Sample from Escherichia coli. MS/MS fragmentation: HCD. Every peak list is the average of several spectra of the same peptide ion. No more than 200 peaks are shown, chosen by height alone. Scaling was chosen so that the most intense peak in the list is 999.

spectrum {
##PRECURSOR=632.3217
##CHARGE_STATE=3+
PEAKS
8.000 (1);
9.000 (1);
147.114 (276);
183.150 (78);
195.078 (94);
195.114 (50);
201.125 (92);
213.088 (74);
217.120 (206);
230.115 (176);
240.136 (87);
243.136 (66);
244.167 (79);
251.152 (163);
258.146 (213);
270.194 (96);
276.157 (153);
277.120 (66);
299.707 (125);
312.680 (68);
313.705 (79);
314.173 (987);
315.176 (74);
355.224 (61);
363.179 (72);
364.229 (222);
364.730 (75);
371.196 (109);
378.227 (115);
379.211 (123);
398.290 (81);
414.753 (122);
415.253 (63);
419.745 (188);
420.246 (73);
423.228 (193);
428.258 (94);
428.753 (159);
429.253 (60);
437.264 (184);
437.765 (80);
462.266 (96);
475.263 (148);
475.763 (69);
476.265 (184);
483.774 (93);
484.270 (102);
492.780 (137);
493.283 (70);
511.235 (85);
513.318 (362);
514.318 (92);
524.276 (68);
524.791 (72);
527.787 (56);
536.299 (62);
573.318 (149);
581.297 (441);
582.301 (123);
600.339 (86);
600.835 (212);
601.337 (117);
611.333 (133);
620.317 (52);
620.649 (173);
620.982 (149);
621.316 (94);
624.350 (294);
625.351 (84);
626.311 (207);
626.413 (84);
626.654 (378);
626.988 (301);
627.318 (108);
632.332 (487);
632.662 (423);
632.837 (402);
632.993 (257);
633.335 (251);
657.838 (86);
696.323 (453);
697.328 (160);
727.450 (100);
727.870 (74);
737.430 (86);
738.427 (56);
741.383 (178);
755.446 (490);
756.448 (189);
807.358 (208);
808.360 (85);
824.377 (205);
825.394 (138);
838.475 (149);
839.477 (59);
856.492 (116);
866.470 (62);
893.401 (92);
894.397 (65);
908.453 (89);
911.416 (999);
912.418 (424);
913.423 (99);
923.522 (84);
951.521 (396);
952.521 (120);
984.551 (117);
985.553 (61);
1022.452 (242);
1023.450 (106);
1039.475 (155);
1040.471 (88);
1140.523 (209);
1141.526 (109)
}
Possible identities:
* RLKDLETQSQDGTFEK, 99%
Modifications: none
Cleavages seen: 14 of 15
Residues the ladder does not order: R1-L2
Peak identities:
  147.114 y1
  276.157 y2
  423.228 y3
  524.276 y4
  581.297 y5
  696.323 y6
  824.377 y7
  911.416 y8
  1039.475 y9
  1140.523 y10
  270.194 b2
  398.290 b3
  513.318 b4
  313.705 b5++
  755.446 b6
  378.227 b6++
  856.492 b7
  428.753 b7++
  984.551 b8
  492.780 b8++
  536.299 b9++
  657.838 b11++
  258.146 y2-H2O
  807.358 y7-NH3
  893.401 y8-H2O
  1022.452 y9-NH3
  511.235 y9-H2O++
  737.430 b6-H2O
  838.475 b7-H2O
  419.745 b7-H2O++
  483.774 b8-H2O++
  484.270 b8-NH3++
  527.787 b9-NH3++
  727.870 b13-H2O++
  727.450 a6
  626.654 prec-NH3+++
  632.332 prec+++
  230.115 int(TQ)
  243.136 int(LE)
  277.120 int(FE)
  420.246 b7-H2O++ 13C
  429.253 b7++ 13C
  493.283 b8++ 13C
  514.318 b4 13C
  582.301 y5 13C
  626.988 prec-NH3+++ 13C
  627.318 prec-NH3+++ 13C2
  632.662 prec+++ 13C
  632.993 prec+++ 13C2
  633.335 prec+++ 13C3
  697.328 y6 13C
  738.427 b6-H2O 13C
  756.448 b6 13C
  808.360 y7-NH3 13C
  825.394 y7 13C
  839.477 b7-H2O 13C
  894.397 y8-H2O 13C
  912.418 y8 13C
  913.423 y8 13C2
  985.553 b8 13C
  1023.450 y9-NH3 13C
  1040.471 y9 13C
  1141.526 y10 13C